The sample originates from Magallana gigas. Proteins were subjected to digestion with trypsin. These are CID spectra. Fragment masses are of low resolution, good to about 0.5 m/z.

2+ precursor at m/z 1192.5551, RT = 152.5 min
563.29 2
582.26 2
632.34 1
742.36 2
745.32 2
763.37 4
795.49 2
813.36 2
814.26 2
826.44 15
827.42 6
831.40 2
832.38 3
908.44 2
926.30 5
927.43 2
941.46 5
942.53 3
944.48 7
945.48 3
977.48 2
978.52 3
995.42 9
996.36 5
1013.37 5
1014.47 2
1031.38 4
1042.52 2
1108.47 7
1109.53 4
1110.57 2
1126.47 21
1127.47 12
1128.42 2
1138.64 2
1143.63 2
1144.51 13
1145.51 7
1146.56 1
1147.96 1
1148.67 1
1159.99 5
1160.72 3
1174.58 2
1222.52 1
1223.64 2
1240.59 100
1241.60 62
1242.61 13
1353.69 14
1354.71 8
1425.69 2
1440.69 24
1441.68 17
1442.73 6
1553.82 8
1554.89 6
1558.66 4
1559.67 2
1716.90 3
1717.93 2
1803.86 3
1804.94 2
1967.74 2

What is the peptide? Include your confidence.
SDGSAYSYISLPTTDPFYLMR
Probability correct: 99%

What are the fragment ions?
* 582.26 = y4
* 826.44 = y6
* 941.46 = y7
* 1042.52 = y8
* 1143.63 = y9
* 1240.59 = y10
* 1353.69 = y11
* 1440.69 = y12
* 1553.82 = y13
* 1716.90 = y14
* 1803.86 = y15
* 831.40 = b8
* 944.48 = b9
* 1031.38 = b10
* 1144.51 = b11
* 1558.66 = b15
* 814.26 = b8-NH3
* 926.30 = b9-H2O
* 1013.37 = b10-H2O
* 1126.47 = b11-H2O
* 1425.69 = b14-H2O
* 827.42 = y6 13C
* 927.43 = b9-H2O 13C
* 942.53 = y7 13C
* 945.48 = b9 13C
* 1014.47 = b10-H2O 13C
* 1127.47 = b11-H2O 13C
* 1145.51 = b11 13C
* 1354.71 = y11 13C
* 1441.68 = y12 13C
* 1554.89 = y13 13C
* 1559.67 = b15 13C
* 1717.93 = y14 13C
* 1804.94 = y15 13C